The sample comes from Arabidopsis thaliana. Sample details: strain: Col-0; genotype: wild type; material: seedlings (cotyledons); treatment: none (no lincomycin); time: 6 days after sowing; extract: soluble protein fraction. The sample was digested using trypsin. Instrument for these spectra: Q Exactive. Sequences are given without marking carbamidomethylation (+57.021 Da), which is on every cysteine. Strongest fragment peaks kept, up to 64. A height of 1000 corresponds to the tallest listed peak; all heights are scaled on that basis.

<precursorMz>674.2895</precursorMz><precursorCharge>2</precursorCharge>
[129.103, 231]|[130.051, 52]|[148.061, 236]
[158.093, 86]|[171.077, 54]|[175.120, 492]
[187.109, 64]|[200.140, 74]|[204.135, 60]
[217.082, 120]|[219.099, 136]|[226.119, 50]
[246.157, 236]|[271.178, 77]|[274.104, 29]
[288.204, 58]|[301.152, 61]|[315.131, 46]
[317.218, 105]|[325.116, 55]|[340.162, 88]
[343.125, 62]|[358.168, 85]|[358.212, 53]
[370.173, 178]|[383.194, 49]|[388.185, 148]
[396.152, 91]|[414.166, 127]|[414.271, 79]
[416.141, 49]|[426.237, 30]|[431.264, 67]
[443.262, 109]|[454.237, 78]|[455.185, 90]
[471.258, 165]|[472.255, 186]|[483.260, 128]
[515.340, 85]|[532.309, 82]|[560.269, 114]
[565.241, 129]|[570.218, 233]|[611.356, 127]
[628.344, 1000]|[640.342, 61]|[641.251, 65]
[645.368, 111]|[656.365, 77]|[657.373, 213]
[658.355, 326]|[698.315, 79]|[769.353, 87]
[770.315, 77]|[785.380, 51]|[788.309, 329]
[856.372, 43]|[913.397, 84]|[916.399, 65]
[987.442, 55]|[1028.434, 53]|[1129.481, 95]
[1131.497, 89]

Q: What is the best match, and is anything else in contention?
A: TN(+0.98)GSAKPGAGGDDAE (secure)

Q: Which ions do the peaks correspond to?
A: 130.051 y1-H2O, 148.061 y1, 217.082 b2, 219.099 y2, 226.119 int(PGA), 274.104 b3, 340.162 int(PGAGG), 343.125 b4-H2O, 414.166 b5-H2O, 560.269 b6, 565.241 b13 2+, 785.380 b9, 788.309 y9, 916.399 y10, 987.442 y11, 1129.481 b13, 1131.497 y13

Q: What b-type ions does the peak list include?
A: b2, b3, b6, b9 and b13.

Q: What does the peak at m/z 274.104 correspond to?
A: The ion b3 gives the peak at m/z 274.104; it corresponds to the first 3 residues (TNG), charge 1+.

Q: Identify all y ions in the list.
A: y1, y2, y9, y10, y11 and y13.

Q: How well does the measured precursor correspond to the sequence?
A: The error is +4.3 ppm, given a calculated m/z of 674.2866.